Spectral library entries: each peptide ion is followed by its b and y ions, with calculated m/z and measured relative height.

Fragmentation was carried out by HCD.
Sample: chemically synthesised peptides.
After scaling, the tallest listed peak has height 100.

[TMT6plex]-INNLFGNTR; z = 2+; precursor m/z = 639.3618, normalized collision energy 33
175.119; 90 <y1> | 276.167; 15 <y2> | 343.254; 96 <b1>
390.210; 4 <y3> | 447.231; 25 <y4> | 457.297; 40 <b2>
571.340; 65 <b3> | 594.299; 33 <y5> | 684.424; 98 <b4>
707.383; 19 <y6> | 821.426; 29 <y7> | 831.493; 67 <b5>
888.514; 35 <b6> | 935.469; 100 <y8> | 1002.557; 29 <b7>
1103.605; 23 <b8>

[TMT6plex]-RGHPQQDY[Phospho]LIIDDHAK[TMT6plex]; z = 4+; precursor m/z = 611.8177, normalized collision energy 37
290.679; 9 <b3(2+)> | 292.690; 49 <y3(2+)> | 339.206; 2 <b4(2+)>
350.203; 37 <y4(2+)> | 376.276; 62 <y1> | 386.271; 5 <b1>
403.235; 10 <b5(2+)> | 407.716; 17 <y5(2+)> | 431.198; 7 <b8(3+)>
443.293; 4 <b2> | 447.313; 100 <y2> | 464.258; 13 <y6(2+)>
467.264; 8 <b6(2+)> | 520.801; 3 <y7(2+)> | 524.778; 45 <b7(2+)>
580.352; 23 <b3> | 584.372; 18 <y3> | 622.306; 7 <y13(3+)>
646.293; 46 <b8(2+)> | 666.653; 6 <b14(3+)> | 699.399; 8 <y4>
702.835; 67 <b9(2+)> | 756.371; 3 <y10(2+)> | 759.377; 26 <b10(2+)>
814.426; 18 <y5> | 815.919; 4 <b11(2+)> | 873.432; 12 <b12(2+)>
927.510; 7 <y6> | 930.946; 17 <b13(2+)>

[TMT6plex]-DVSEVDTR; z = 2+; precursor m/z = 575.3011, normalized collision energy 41
175.119; 15 <y1> | 276.167; 100 <y2> | 345.197; 21 <b1>
391.194; 1 <y3> | 444.266; 9 <b2> | 490.262; 2 <y4>
531.298; 8 <b3> | 660.340; 23 <b4> | 706.337; 2 <y6>
759.409; 6 <b5> | 805.405; 8 <y7> | 874.436; 24 <b6>

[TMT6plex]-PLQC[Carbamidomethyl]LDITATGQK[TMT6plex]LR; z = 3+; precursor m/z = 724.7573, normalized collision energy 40
175.119; 54 <y1> | 288.203; 5 <y2> | 327.223; 3 <b1>
415.774; 3 <y5(2+)> | 440.307; 41 <b2> | 466.298; 4 <y6(2+)>
501.816; 9 <y7(2+)> | 552.340; 10 <y8(2+)> | 568.366; 61 <b3>
608.882; 39 <y9(2+)> | 666.396; 7 <y10(2+)> | 722.938; 3 <y11(2+)>
728.396; 36 <b4> | 773.519; 5 <y4> | 802.953; 8 <y12(2+)>
830.541; 20 <y5> | 841.480; 18 <b5> | 866.982; 12 <y13(2+)>
923.525; 5 <y14(2+)> | 931.589; 21 <y6> | 956.507; 100 <b6>
999.577; 14 <b14(2+)> | 1002.626; 33 <y7> | 1069.591; 14 <b7>
1103.673; 47 <y8> | 1170.639; 7 <b8> | 1216.757; 23 <y9>
1241.676; 3 <b9> | 1331.784; 24 <y10> | 1444.869; 10 <y11>
1604.899; 14 <y12> | 1732.958; 3 <y13> | 1846.042; 2 <y14>

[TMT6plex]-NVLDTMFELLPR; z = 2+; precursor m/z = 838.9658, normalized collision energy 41
175.119; 26 <y1> | 272.172; 58 <y2> | 344.213; 100 <b1>
385.256; 13 <y3> | 443.282; 47 <b2> | 498.340; 47 <y4>
556.366; 23 <b3> | 627.382; 5 <y5> | 671.393; 67 <b4>
772.440; 55 <b5> | 774.451; 8 <y6> | 903.481; 57 <b6>
905.491; 10 <y7> | 1006.539; 71 <y8> | 1050.549; 24 <b7>
1121.566; 17 <y9> | 1179.592; 42 <b8> | 1234.650; 21 <y10>
1292.676; 7 <b9> | 1333.718; 11 <y11>

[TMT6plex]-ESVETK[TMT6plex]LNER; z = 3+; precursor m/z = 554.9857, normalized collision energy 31
175.119; 42 <y1> | 304.162; 3 <y2> | 359.213; 11 <b1>
418.204; 2 <y3> | 446.245; 10 <b2> | 495.301; 26 <y6(2+)>
531.289; 6 <y4> | 545.313; 19 <b3> | 559.822; 7 <y7(2+)>
566.834; 50 <b6(2+)> | 623.376; 33 <b7(2+)> | 652.872; 37 <y9(2+)>
674.356; 20 <b4> | 680.398; 40 <b8(2+)> | 744.919; 100 <b9(2+)>
775.404; 3 <b5>

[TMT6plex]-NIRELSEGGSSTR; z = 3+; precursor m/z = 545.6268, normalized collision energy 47
175.119; 100 <y1> | 225.619; 1 <y4(2+)> | 276.167; 15 <y2>
307.203; 26 <b3(2+)> | 344.213; 86 <b1> | 363.199; 23 <y3>
371.724; 16 <b4(2+)> | 428.266; 7 <b5(2+)> | 450.231; 8 <y4>
457.297; 55 <b2> | 471.782; 12 <b6(2+)> | 507.252; 13 <y5>
564.274; 82 <y6> | 564.814; 26 <b8(2+)> | 589.792; 3 <y11(2+)>
593.325; 33 <b9(2+)> | 636.841; 12 <b10(2+)> | 646.334; 4 <y12(2+)>
680.357; 5 <b11(2+)> | 693.316; 25 <y7> | 742.441; 2 <b4>
780.348; 49 <y8> | 893.432; 18 <y9> | 1022.475; 14 <y10>

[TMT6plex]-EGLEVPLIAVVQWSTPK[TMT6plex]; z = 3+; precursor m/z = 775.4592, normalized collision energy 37
237.168; 2 <y2(2+)> | 359.213; 1 <b1> | 376.276; 18 <y1>
416.234; 1 <b2> | 473.328; 97 <y2> | 529.318; 4 <b3>
574.376; 19 <y3> | 658.361; 32 <b4> | 661.408; 44 <y4>
757.429; 100 <b5> | 847.488; 29 <y5> | 854.482; 3 <b6>
967.566; 71 <b7> | 975.546; 12 <y6> | 1074.615; 7 <y7>
1080.650; 13 <b8> | 1151.687; 23 <b9> | 1173.683; 1 <y8>
1244.720; 1 <y9> | 1250.756; 8 <b10> | 1349.824; 4 <b11>

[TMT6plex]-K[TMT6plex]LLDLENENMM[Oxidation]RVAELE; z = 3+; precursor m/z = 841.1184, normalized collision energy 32
148.060; 9 <y1> | 261.145; 13 <y2> | 294.218; 5 <b1(2+)>
350.760; 8 <b2(2+)> | 390.187; 1 <y3> | 407.302; 13 <b3(2+)>
464.815; 100 <b4(2+)> | 521.357; 13 <b5(2+)> | 585.879; 29 <b6(2+)>
587.428; 3 <b1> | 642.900; 16 <b7(2+)> | 707.421; 17 <b8(2+)>
716.394; 4 <y6> | 764.443; 14 <b9(2+)> | 813.596; 2 <b3>
829.963; 7 <b10(2+)> | 863.429; 2 <y7> | 903.481; 1 <b11(2+)>
928.623; 5 <b4> | 981.531; 2 <b12(2+)> | 994.470; 2 <y8>
1031.065; 1 <b13(2+)> | 1041.707; 1 <b5> | 1066.584; 2 <b14(2+)>
1108.513; 3 <y9> | 1131.105; 5 <b15(2+)> | 1170.750; 2 <b6>
1351.598; 2 <y11> | 1593.725; 1 <y13>

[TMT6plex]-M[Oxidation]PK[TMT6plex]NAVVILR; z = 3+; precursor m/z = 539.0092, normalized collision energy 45
175.119; 100 <y1> | 288.203; 8 <y2> | 377.206; 6 <b1>
401.287; 8 <y3> | 416.262; 1 <b3(2+)> | 473.283; 4 <b4(2+)>
500.355; 13 <y4> | 508.802; 10 <b5(2+)> | 558.336; 9 <b6(2+)>
571.385; 3 <y8(2+)> | 599.424; 9 <y5> | 607.870; 4 <b7(2+)>
619.911; 56 <y9(2+)> | 670.461; 9 <y6> | 784.504; 15 <y7>

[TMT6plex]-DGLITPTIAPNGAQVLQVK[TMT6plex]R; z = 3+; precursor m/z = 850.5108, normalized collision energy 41
175.119; 20 <y1> | 345.197; 23 <b1> | 402.219; 37 <b2>
486.332; 2 <y6(2+)> | 515.303; 100 <b3> | 532.377; 5 <y2>
550.361; 2 <y7(2+)> | 585.880; 2 <y8(2+)> | 628.387; 89 <b4>
631.445; 5 <y3> | 719.938; 32 <y11(2+)> | 729.434; 78 <b5>
755.457; 12 <y12(2+)> | 759.504; 6 <y4> | 811.999; 2 <y13(2+)>
826.487; 3 <b6> | 872.588; 12 <y5> | 911.049; 4 <y15(2+)>
927.535; 26 <b7> | 971.656; 5 <y6> | 1040.619; 7 <b8>
1099.715; 6 <y7> | 1111.656; 8 <b9> | 1227.773; 7 <y9>
1341.816; 7 <y10> | 1438.869; 25 <y11> | 1509.906; 9 <y12>